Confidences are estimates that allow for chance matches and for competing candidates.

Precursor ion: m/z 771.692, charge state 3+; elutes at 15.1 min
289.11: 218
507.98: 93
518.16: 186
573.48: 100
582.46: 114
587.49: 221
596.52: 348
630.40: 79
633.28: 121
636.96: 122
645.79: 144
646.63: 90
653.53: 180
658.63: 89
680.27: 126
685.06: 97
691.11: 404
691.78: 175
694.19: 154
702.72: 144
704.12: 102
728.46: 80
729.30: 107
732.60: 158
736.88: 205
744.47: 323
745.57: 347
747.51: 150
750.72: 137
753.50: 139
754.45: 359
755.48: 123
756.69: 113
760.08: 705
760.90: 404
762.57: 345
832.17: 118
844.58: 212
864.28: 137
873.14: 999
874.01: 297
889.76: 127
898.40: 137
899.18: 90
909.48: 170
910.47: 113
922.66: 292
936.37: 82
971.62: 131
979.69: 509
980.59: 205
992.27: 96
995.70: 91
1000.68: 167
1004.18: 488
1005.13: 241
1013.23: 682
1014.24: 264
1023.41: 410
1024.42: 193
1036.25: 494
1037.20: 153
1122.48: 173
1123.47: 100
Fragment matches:
289.11 y2
518.16 y4
633.28 y5
762.57 y6
909.48 y7
1023.41 y8
1122.48 y9
630.40 y10++
704.12 y11++
747.51 y12++
844.58 y13++
873.14 y14++
582.46 y14+++
922.66 y15++
979.69 y16++
653.53 y16+++
1036.25 y17++
691.11 y17+++
596.52 b10++
645.79 b11++
702.72 b12++
898.40 b15++
1013.23 b17++
1004.18 b17-H2O++
910.47 y7 isotope
1024.42 y8 isotope
1123.47 y9 isotope
Putative peptide: EIINVGH[+57.0215]SFHVNFEDNDNR (65%) / EIINVGHSFH[+57.0215]VNFEDNDNR (25%)
Same sequence; the site is what is uncertain.
Taxon: Homo sapiens
Neutral mass: 2312.054 Da

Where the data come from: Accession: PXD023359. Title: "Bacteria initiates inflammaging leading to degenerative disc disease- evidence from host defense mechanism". Origin (species): Homo sapiens. Sample details: clinical group: herniated disc. Enzyme: trypsin. Fragmentation was carried out by CID, with LTQ Orbitrap Velos as the instrument. Expect fragment mass errors of up to 0.5 m/z.